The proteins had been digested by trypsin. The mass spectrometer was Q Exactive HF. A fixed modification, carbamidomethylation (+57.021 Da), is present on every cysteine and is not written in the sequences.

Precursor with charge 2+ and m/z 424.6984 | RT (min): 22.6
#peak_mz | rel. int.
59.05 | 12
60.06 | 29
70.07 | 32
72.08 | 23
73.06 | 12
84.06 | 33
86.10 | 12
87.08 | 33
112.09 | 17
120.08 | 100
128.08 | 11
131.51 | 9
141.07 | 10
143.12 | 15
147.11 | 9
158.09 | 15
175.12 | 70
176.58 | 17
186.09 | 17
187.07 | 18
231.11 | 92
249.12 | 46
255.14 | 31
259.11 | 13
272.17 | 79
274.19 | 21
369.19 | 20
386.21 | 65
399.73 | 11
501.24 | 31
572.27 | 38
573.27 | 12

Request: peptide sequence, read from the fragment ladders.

The precursor ion (m/z 424.6984, charge 2+) has a neutral mass of 847.382 Da.

Take water plus a proton (19.018) as the start and read the y series from the C-terminus:
y1 175.12: +156.10 = R
y2 272.17: +97.05 = P
y3 386.21: +114.04 = N
y4 501.24: +115.03 = D
y5 572.27: +71.03 = A
MH+ minus the last y ion: 276.12 = a gap that could be E + F

Sequence with mass gaps: [gap 276.12]ADNPR.

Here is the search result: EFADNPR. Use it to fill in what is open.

EF weighs 276.111, for the gap of 276.12.
The peptide's calculated mass is 847.382 Da.

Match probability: 0.99
Fragment assignments: 70.07 imm(P) | 112.09 imm(R-NH3) | 120.08 imm(F) | 158.09 y1-NH3 | 175.12 y1 | 187.07 internal-AD | 249.12 a2 | 255.14 y2-NH3 | 259.11 b2-H2O | 272.17 y2 | 369.19 y3-NH3 | 386.21 y3 | 501.24 y4 | 572.27 y5